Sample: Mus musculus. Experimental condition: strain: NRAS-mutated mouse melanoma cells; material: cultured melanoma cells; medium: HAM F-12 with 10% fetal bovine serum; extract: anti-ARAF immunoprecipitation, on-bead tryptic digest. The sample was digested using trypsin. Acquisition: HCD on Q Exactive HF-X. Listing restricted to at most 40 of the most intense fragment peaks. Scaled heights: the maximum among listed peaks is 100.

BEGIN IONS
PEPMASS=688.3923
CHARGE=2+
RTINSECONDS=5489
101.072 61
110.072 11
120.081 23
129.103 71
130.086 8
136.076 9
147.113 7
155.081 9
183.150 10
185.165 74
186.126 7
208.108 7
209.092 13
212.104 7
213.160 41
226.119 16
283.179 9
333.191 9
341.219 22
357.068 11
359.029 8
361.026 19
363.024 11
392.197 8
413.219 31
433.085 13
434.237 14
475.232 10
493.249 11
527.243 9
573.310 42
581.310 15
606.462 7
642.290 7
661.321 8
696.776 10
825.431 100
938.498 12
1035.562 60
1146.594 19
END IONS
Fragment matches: y1 +K 147.113, y2 +W 333.191, y3 +T 434.237, y4 +F 581.310, y6 +PF 825.431, y6++ 413.219, y8 +PI 1035.562, b2 +LV 213.160, b3 +Q 341.219, y1-H2O 129.103, y1-NH3 130.086, y9-NH3 1146.594, y9-H2O++ 573.310, a2 185.165, QP internal 226.119, PFF internal 392.197, imm(Q) 101.072, imm(F) 120.081
Proposed peptide: LVQPIPFFTWK (high, 99%)
Modified residues: none; Error: +0.0 ppm; Matched intensity: 74%; Bond coverage: 7 of 10; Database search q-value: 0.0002; Protein's organism: Mus musculus; Measured neutral mass: 1374.770 Da